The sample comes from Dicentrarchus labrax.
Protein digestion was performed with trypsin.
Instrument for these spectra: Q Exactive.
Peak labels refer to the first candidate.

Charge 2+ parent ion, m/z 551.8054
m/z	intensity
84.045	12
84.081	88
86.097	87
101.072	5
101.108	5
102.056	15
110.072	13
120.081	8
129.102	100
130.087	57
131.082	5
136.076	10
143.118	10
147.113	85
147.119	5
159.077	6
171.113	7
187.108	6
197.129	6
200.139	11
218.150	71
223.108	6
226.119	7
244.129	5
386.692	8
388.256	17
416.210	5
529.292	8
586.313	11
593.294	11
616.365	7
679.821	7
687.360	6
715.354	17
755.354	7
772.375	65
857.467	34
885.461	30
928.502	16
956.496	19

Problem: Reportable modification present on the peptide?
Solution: Yes. Reportable: carbamidomethylation on C3.

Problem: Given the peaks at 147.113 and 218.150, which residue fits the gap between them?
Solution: Between the peaks lies a gap of 71.037, matching alanine (A), for which the residue mass is 71.037.

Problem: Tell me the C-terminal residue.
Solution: Lysine, symbol K.

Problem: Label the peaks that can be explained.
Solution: [(84.045, "Imm-E-H2O"), (84.081, "Imm-K-NH3"), (86.097, "Imm-L/I"), (101.108, "Imm-K"), (102.056, "Imm-E"), (129.102, "y1-H2O+"), (130.087, "y1-NH3+"), (143.118, "int(LG-CO)"), (147.113, "y1+"), (171.113, "int(LG)"), (200.139, "y2-H2O+"), (218.150, "y2+"), (386.692, "b7++"), (388.256, "y4+"), (416.210, "b3+"), (529.292, "b4+"), (586.313, "b5+"), (687.360, "a6+"), (715.354, "b6+"), (755.354, "b7-NH3+"), (772.375, "b7+"), (857.467, "a8+"), (885.461, "b8+"), (928.502, "a9+"), (956.496, "b9+")]

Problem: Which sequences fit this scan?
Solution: RVC[Carbamidomethyl]LGEGLAK
Match confidence: confident, 99%

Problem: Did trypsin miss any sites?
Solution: 1 missed, following R1.

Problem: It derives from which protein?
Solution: Cytochrome P450, family 2, subfamily N, polypeptide 13 (A0A8P4FXC6), residues 449 to 458 (shared; other genes: 2).

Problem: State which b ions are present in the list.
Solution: b3, b4, b5, b6, b7, b8 and b9.

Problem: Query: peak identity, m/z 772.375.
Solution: m/z 772.375 is labelled b7+, which refers to the first 7 residues (RVCLGEG), charge 1+.